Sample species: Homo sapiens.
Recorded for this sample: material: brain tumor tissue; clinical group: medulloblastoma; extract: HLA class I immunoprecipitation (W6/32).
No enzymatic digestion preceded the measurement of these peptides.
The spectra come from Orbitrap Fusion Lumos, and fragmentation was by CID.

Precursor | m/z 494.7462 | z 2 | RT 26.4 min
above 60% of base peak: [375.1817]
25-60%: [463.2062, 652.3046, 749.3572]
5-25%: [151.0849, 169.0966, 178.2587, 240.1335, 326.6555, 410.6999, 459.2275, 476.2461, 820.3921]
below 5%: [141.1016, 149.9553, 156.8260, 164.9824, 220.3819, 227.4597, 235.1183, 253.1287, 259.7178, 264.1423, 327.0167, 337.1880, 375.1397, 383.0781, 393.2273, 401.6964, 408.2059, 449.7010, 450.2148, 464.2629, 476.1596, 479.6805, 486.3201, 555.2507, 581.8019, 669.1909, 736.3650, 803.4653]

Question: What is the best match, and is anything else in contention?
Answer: APAPPSGSAPH - 0.99

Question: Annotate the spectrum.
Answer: {"a2": 141.1016, "b2-H2O": 151.0849, "b2": 169.0966, "y2-H2O": 235.1183, "b3": 240.1335, "y2": 253.1287, "y7²⁺": 326.6555, "b4": 337.1880, "y8²⁺": 375.1817, "y9-H2O²⁺": 401.6964, "y9²⁺": 410.6999, "y10²⁺": 459.2275, "y6": 555.2507, "y7": 652.3046, "b9": 736.3650, "y8": 749.3572, "y9": 820.3921}